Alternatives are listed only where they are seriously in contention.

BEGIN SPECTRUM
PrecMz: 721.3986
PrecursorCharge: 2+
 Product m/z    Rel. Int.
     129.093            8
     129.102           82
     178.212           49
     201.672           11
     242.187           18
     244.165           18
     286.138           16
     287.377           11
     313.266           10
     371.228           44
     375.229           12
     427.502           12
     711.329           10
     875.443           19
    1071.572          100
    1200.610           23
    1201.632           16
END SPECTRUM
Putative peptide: IKEPVSQDAVVEK (high, 90%)
Mods: none
Molecular formula: C63H108N16O22
Monoisotopic mass: 1440.7824 Da
Precursor mass error: +0.2 ppm
Explained intensity: 68%
Protein's organism: Trichoplusia ni
Neutral mass: 1440.783 Da
Order taken from the database: I1-K2, P4-V5, S6-V10, V11-K13
Identified fragments: y(3) (375.229) | y(8) (875.443) | y(10) (1071.572) | y(11) (1200.610) | b(2) (242.187) | b(3) (371.228) | y(1)-H2O (129.102) | DAV internal (286.138)

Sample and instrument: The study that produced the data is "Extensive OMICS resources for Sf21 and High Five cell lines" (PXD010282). Species in the dataset: Spodoptera frugiperda and Trichoplusia ni. Sample conditions: strain: High Five; material: cells; extract: tryptic peptides, high pH reversed-phase prefractionated; method: MaxQuant Andromeda peak list, HCD FTMS. The proteins were cleaved with trypsin. Note that fragments of known charge are reported as if singly charged.